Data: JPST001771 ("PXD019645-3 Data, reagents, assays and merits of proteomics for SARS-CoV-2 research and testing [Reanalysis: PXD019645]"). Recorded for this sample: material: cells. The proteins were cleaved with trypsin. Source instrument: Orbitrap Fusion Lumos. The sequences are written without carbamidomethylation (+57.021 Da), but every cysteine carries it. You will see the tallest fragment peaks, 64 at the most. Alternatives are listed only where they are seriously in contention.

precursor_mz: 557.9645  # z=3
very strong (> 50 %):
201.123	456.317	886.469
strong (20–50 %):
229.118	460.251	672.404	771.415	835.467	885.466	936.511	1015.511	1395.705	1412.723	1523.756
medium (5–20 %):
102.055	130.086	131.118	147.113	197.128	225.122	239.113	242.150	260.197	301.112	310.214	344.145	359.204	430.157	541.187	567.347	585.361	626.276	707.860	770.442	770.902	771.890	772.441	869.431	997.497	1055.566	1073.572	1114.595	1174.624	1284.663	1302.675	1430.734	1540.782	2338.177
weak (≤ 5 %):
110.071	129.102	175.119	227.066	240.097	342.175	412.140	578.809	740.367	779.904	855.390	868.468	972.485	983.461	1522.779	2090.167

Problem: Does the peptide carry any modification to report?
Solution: No modification to report.

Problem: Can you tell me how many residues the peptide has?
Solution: 14 residues long.

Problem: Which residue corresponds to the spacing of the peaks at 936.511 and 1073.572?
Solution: The residue mass of histidine (H) is 137.059, which matches the gap of 137.061.

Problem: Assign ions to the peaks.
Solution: 175.119 -> y1; 359.204 -> y3; 460.251 -> y4; 672.404 -> y6; 835.467 -> y7; 936.511 -> y8; 1073.572 -> y9; 1174.624 -> y10; 1302.675 -> y11; 1430.734 -> y12; 779.904 -> y13²⁺; 242.150 -> b2; 342.175 -> y3-NH3; 1055.566 -> y9-H2O; 578.809 -> y10-H2O²⁺; 1284.663 -> y11-H2O; 1412.723 -> y12-H2O; 1540.782 -> y13-H2O; 770.902 -> y13-H2O²⁺; 225.122 -> b2-NH3; 983.461 -> b8-NH3; 110.071 -> H immonium

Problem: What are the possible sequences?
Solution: IQQQTHTYIVTPSR
Reliability: very strong